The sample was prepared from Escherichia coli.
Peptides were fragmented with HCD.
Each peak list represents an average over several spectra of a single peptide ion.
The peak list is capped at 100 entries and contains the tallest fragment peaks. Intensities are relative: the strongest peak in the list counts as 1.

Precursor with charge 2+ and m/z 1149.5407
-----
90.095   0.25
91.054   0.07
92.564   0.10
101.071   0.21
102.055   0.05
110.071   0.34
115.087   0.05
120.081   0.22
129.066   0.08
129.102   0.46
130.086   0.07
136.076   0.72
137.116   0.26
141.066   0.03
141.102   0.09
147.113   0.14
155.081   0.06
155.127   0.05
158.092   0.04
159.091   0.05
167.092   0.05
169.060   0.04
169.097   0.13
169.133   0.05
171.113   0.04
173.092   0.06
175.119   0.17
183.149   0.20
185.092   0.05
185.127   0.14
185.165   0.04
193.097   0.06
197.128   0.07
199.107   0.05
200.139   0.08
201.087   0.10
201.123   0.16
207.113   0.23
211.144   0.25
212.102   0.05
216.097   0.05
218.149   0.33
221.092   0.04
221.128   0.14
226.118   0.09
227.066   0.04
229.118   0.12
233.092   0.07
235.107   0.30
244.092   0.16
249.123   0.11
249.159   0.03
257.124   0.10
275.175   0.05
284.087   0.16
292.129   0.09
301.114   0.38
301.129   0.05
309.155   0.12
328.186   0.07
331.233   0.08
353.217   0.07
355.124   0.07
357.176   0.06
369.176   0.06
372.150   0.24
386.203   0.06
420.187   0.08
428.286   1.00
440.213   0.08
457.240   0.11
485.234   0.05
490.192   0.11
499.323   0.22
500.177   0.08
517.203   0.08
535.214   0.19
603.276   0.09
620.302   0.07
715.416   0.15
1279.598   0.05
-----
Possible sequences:
1. YAGQDIVSNASC[+57.0215]TTN[+0.9840]CLAPLAK (confidence 90%)
2. YAGQDIVSN[+0.9840]ASC[+57.0215]TTNCLAPLAK (confidence 5%)
PTMs: carbamidomethylation on C12 and deamidation on N15 | Elemental formula: C96H156N26O35S2 | Monoisotopic mass: 2297.0668 Da | Share of listed intensity explained: 51% | Bonds covered: 11 of 21 | Protein match: Glyceraldehyde-3-phosphate dehydrogenase A (gapA, P0A9B2) | Protein positions: 139-160 | Species: Escherichia coli
Fragment matches (top candidate): immonium Q (101.071); y1-18 (129.102); y1-17 (130.086); immonium Y (136.076); y1 (147.113); y2-18 (200.139); y2-17 (201.123); a2 (207.113); y2 (218.149); b2 (235.107); int AGQ (257.124); b3 (292.129); int GQD (301.114); int DIV (328.186); y3 (331.233); int APLA (353.217); int QDI (357.176); int AGQD (372.150); b4 (420.187); y4 (428.286); y5 (499.323); b5-18 (517.203); b5 (535.214); y7 (715.416); y12 (1279.598)